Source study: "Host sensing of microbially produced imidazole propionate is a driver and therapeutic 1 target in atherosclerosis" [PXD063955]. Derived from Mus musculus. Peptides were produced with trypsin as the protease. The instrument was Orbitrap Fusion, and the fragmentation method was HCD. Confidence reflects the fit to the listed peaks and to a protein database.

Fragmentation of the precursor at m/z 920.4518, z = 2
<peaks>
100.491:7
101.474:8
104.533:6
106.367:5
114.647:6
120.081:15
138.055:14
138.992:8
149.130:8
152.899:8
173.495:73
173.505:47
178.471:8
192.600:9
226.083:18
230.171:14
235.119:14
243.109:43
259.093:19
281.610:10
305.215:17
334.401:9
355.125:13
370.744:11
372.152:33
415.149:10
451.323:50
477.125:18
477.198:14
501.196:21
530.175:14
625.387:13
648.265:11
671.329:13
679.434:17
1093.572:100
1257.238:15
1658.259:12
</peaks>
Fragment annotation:
451.323	y1
679.434	y3
1093.572	y7
243.109	b2
372.152	b3
501.196	b4
648.265	b5
226.083	b2-NH3
355.125	b3-NH3
259.093	int(EE)
415.149	int(PDSD)
530.175	int(PDSDD)
120.081	F immonium
305.215	intact tag
Best hit: NQEEFVPDSDDIK[TMTpro] [0.99]
Modifications: a TMTpro tag on K13; Elemental formula: C73[13C]7H123N17[15N]2O30; Backbone bonds with an ion: 7 of 12; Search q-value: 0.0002; Source protein: Inverted formin-2 (Inf2, Q0GNC1); Protein's organism: Mus musculus; Order taken from the database: N1-Q2, P7-D10, D11-I12